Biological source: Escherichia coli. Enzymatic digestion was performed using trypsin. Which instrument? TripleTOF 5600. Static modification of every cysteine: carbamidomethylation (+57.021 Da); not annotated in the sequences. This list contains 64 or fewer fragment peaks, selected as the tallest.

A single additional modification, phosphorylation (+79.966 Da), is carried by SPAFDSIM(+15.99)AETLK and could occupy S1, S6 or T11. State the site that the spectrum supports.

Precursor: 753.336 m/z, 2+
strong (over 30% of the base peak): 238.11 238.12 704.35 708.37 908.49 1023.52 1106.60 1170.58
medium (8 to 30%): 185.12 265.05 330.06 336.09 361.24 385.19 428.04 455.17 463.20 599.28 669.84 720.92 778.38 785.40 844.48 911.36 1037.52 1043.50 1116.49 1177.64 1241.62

Modification at S1 explains y8 at 908.49, y9 at 1023.52 and y10 at 1170.58; modification at S6 does not. S1, not T11, is consistent with y6 at 708.37, y9 at 1023.52 and y10 at 1170.58. The modified site is S1, giving S(+79.97)PAFDSIM(+15.99)AETLK.

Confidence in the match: 99%
Annotated peaks: y3 (361.24) | y6 (708.37) | y8 (908.49) | y9 (1023.52) | y10 (1170.58) | y11 (1241.62) | y12²⁺ (669.84) | b3 (336.09) | y8-CH4SO (844.48) | b3-H3PO4 (238.12) | b4-H3PO4 (385.19) | parent-H3PO4²⁺ (704.35)